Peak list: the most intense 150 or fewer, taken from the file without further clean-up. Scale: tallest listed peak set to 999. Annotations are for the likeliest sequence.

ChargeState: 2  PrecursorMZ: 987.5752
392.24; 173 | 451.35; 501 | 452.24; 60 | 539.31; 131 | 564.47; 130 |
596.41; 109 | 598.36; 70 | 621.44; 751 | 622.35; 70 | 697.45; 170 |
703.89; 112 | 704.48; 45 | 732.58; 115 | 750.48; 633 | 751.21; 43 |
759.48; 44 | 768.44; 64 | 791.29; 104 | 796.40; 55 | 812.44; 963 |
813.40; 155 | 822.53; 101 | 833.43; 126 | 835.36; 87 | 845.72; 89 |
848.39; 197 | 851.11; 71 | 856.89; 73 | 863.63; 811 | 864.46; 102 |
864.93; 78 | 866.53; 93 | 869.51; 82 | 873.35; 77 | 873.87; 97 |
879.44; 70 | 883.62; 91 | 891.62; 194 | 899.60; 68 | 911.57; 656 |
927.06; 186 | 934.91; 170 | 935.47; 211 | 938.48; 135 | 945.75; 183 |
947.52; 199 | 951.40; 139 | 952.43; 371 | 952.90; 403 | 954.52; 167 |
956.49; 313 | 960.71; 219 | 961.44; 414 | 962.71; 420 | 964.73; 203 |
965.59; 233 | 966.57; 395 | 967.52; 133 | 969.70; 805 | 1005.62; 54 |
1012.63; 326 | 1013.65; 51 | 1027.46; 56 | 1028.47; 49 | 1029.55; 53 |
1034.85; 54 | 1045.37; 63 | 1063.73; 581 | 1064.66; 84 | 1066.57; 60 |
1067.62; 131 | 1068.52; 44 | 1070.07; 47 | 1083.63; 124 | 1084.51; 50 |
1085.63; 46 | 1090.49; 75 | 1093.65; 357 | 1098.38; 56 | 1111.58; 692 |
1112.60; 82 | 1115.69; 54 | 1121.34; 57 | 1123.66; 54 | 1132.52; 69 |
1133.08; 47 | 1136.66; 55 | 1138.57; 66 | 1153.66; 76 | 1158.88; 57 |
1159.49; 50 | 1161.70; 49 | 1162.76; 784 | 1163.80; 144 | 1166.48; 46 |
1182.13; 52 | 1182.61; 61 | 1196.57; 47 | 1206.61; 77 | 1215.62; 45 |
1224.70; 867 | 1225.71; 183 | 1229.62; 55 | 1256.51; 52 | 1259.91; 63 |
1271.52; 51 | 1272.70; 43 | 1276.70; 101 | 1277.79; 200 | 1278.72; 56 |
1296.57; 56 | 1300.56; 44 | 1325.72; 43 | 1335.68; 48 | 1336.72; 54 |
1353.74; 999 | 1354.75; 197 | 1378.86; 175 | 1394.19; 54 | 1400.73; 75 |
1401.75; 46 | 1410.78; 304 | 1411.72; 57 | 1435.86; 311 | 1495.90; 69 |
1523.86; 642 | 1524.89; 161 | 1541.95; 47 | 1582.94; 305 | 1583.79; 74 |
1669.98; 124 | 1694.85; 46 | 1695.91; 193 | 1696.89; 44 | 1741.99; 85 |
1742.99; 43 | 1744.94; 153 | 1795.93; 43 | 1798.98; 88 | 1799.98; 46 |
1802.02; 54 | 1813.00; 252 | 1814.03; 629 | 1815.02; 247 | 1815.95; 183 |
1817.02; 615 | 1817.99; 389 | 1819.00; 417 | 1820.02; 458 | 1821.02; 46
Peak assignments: 451.35 is y1 +K(tmtpro) | 564.47 is y2 +L | 621.44 is y3 +G | 750.48 is y4 +E | 863.63 is y5 +I | 962.71 is y6 +V | 1063.73 is y7 +T | 1162.76 is y8 +V | 1277.79 is y9 +D | 1378.86 is y10 +T | 1435.86 is y11 +G | 1582.94 is y12 +F | 392.24 is b1 +(tmtpro)-S | 539.31 is b2 +F | 596.41 is b3 +G | 697.45 is b4 +T | 812.44 is b5 +D | 911.57 is b6 +V | 1012.63 is b7 +T | 1111.58 is b8 +V | 1224.70 is b9 +I | 1353.74 is b10 +E | 1410.78 is b11 +G | 1523.86 is b12 +L | 732.58 is y4-H2O | 1093.65 is b8-H2O | 1206.61 is b9-H2O | 1335.68 is b10-H2O | 1083.63 is a8 | 1325.72 is a10 | 1495.90 is a12 | 452.24 is y1 13C | 622.35 is y3 13C | 813.40 is b5 13C | 864.46 is y5 13C | 1013.65 is b7 13C | 1064.66 is y7 13C | 1112.60 is b8 13C | 1163.80 is y8 13C | 1225.71 is b9 13C | 1278.72 is y9 13C | 1354.75 is b10 13C | 1411.72 is b11 13C | 1524.89 is b12 13C | 1583.79 is y12 13C
Matches:
#1 (tmtpro)-SFGTDVTVIEGLK(tmtpro) (prob. 0.99)
Modifications: a TMTpro tag on the N-terminus and a TMTpro tag on K13
Formula: C77[13C]14H150N16[15N]4O27
Precursor error: +1.4 ppm
Observed mass: 1973.136 Da
Residues whose order the peaks leave open: none

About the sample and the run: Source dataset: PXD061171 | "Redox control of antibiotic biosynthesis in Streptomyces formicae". The specimen is from Streptomyces formicae. Sample conditions: material: whole-cell biomass; medium: SFM agar; time: 5 days growth. The sample was digested using trypsin. Acquisition details: instrument Orbitrap Eclipse, fragmentation CID. Expect fragment mass errors of up to 0.5 m/z.